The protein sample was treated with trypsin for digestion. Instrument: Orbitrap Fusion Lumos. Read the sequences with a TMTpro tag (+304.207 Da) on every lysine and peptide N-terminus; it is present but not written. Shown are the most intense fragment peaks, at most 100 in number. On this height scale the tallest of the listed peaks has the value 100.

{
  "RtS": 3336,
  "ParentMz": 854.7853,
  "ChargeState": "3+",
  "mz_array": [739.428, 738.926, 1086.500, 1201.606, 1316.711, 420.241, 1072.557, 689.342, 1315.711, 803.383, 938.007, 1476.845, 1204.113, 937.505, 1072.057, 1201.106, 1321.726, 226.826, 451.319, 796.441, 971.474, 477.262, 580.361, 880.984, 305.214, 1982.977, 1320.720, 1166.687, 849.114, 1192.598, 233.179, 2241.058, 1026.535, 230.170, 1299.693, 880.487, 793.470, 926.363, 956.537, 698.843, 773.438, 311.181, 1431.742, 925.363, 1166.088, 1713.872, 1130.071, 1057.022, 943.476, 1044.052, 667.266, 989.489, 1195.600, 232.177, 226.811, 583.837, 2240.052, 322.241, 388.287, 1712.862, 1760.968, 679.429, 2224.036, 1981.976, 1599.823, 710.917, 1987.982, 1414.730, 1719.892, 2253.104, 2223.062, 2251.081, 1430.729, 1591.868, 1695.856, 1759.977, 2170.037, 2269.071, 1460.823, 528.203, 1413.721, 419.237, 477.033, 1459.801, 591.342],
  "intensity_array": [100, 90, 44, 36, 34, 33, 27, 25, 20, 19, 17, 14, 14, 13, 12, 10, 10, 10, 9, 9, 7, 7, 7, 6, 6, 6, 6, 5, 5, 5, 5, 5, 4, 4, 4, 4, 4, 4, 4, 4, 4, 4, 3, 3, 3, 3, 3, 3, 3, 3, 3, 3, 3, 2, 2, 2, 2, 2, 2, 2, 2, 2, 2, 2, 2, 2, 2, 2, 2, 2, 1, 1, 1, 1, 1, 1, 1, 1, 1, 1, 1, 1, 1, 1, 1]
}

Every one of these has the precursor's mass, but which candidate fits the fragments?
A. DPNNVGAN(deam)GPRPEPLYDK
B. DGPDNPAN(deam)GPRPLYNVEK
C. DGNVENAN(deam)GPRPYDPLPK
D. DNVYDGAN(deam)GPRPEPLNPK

Option B. Matching the b and y ions to the spectrum gives 4 for A, 22 for B, 4 for C and 3 for D.

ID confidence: 98%
Assignments: 305.214 whole tag, 311.181 int(GPR), 420.241 b1, 451.319 y1, 477.262 b2, 580.361 y2, 583.837 y7^2+, 679.429 y3, 689.342 b4, 698.843 b11^2+, 738.926 y10^2+, 739.428 y10^2+ 13C, 793.470 y4, 796.441 y11^2+, 803.383 b5, 849.114 parent-NH3^3+, 880.487 y13^2+, 880.984 y13^2+ 13C, 937.505 y14^2+, 938.007 y14^2+ 13C, 943.476 a7, 956.537 y5, 971.474 b7, 1072.057 y17^2+, 1072.557 y17^2+ 13C, 1086.500 b8, 1476.845 y10, 1591.868 y11, 1759.977 y13, 1760.968 y13 13C, 1982.977 b16